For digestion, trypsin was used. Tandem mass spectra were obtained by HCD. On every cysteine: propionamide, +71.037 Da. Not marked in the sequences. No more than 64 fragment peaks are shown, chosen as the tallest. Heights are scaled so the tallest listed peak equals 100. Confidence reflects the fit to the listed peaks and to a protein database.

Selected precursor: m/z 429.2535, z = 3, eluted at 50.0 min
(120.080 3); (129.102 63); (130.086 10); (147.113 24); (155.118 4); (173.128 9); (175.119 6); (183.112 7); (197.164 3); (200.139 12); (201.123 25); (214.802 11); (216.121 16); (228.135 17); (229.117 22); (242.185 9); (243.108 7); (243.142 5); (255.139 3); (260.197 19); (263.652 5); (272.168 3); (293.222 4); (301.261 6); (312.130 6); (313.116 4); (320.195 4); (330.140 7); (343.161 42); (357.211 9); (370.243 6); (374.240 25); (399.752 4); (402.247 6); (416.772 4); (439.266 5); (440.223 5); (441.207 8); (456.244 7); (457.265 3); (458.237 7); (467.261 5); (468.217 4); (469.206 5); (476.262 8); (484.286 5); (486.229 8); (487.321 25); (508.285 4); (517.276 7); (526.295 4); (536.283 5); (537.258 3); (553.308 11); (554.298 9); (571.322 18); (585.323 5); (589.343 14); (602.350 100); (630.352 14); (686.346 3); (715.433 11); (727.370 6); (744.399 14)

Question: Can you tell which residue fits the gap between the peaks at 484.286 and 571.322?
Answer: Observed 87.036, residue mass 87.032, matched to serine (S).

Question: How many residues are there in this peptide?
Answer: Length: 11 residues.

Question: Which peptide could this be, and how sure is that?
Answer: LKQNSIDLNLK, 0.99

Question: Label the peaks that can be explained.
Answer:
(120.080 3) [none]; (129.102 63) [y1-H2O]; (130.086 10) [y1-NH3]; (147.113 24) [y1]; (155.118 4) [none]; (173.128 9) [none]; (175.119 6) [none]; (183.112 7) [none]; (197.164 3) [none]; (200.139 12) [none]; (201.123 25) [none]; (214.802 11) [none]; (216.121 16) [none]; (228.135 17) [none]; (229.117 22) [none]; (242.185 9) [b2]; (243.108 7) [none]; (243.142 5) [none]; (255.139 3) [none]; (260.197 19) [y2]; (263.652 5) [none]; (272.168 3) [none]; (293.222 4) [none]; (301.261 6) [none]; (312.130 6) [internal QNS-H2O]; (313.116 4) [none]; (320.195 4) [none]; (330.140 7) [internal QNS]; (343.161 42) [internal DLN]; (357.211 9) [y3-NH3]; (370.243 6) [b3]; (374.240 25) [y3]; (399.752 4) [none]; (402.247 6) [none]; (416.772 4) [none]; (439.266 5) [none]; (440.223 5) [none]; (441.207 8) [none]; (456.244 7) [internal IDLN]; (457.265 3) [none]; (458.237 7) [internal KQNS]; (467.261 5) [b4-NH3]; (468.217 4) [none]; (469.206 5) [none]; (476.262 8) [none]; (484.286 5) [b4]; (486.229 8) [none]; (487.321 25) [y4]; (508.285 4) [none]; (517.276 7) [none]; (526.295 4) [none]; (536.283 5) [none]; (537.258 3) [none]; (553.308 11) [b5-H2O]; (554.298 9) [b5-NH3]; (571.322 18) [b5]; (585.323 5) [y5-NH3]; (589.343 14) [none]; (602.350 100) [y5]; (630.352 14) [none]; (686.346 3) [none]; (715.433 11) [y6]; (727.370 6) [none]; (744.399 14) [none]

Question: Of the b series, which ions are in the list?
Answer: b2, b3, b4 and b5.

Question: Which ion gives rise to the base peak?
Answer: The peak at m/z 602.350 is the ion y5, which here means the last 5 residues (DLNLK), charge 1+.